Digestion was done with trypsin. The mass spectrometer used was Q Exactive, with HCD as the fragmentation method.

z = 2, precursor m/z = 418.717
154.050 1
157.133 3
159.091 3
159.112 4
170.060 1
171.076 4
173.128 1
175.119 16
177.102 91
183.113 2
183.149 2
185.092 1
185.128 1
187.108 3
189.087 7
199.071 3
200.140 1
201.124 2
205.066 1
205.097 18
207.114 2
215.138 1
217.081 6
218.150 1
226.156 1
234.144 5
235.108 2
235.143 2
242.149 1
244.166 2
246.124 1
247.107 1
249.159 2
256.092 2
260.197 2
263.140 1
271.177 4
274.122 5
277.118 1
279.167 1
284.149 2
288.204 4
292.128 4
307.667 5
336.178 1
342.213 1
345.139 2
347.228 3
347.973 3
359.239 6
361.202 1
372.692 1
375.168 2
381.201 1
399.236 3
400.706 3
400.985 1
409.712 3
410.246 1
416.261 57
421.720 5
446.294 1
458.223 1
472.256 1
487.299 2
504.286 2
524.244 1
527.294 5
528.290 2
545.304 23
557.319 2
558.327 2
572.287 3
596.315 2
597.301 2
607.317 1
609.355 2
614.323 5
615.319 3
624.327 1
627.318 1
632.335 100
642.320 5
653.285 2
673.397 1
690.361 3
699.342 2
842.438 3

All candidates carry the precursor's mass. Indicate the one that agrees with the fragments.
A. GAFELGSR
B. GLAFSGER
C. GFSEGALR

Answer: C
A count of matched b and y ions gives 1 for A, 2 for B and 8 for C.

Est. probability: 99%
Ion assignments: y6 632.335, a2 177.102, y4 416.261, y5 545.304, b2 205.097, y1 175.119, internal SE-CO 189.087, internal SE 217.081, y3 359.239, y6-H2O 614.323, y6-H2O++ 307.667, y5-H2O 527.294, y2 288.204, b3 292.128, y2-NH3 271.177, internal SE-H2O 199.071, precursor-H2O++ 409.712, y4-NH3 399.236, internal AL-CO 157.133, internal SEGA 345.139, internal FS 235.108, internal FS-CO 207.114, y7-H2O++ 381.201, y3-NH3 342.213, internal AL 185.128, internal GAL 242.149